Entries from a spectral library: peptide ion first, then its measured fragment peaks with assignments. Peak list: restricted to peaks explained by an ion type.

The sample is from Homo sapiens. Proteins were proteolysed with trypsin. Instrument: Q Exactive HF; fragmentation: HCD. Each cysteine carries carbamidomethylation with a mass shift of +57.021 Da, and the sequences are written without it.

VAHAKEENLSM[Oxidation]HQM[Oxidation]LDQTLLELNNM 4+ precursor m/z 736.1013
247.074 24 y2-NH3
264.101 42 y2
308.171 29 b3
361.117 27 y3-NH3
378.143 13 y3
379.204 14 b4
622.953 26 b16+++
665.643 28 b17+++
699.321 63 b18+++
819.874 13 b14++
876.415 18 b15++
876.917 23 b15++ M+1
879.420 15 b8
933.928 63 b16++
992.509 13 b9
997.956 53 b17++
1039.476 100 b18-H2O++
1048.476 77 b18++
1096.019 24 b19-H2O++
1105.027 45 b19++
1161.554 14 b20++
1226.583 21 b11
Assignment confidence: 0.98

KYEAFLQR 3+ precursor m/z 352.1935
84.045 4 imm E-H2O
84.081 43 imm K-NH3
86.097 77 imm L/I
101.071 2 imm Q
101.108 2 a1
102.055 2 imm E
112.087 3 imm R-NH3
120.081 100 imm F
136.076 3 imm Y
158.092 3 y1-NH3
175.119 24 y1
208.634 4 y3++
242.150 3 int LQ
264.171 2 a2
274.154 2 b2-H2O
285.166 4 y2-H2O
286.150 14 y2-NH3
292.165 5 b2
293.113 3 int YE
303.177 47 y2
364.150 5 int YEA
399.235 2 y3-NH3
403.197 4 b3-H2O
416.261 41 y3
421.209 6 b3
464.248 4 a4
474.232 2 b4-H2O
475.222 2 b4-NH3
492.245 14 b4
563.328 5 y4
611.317 2 a5
639.315 5 b5
Assignment confidence: 0.99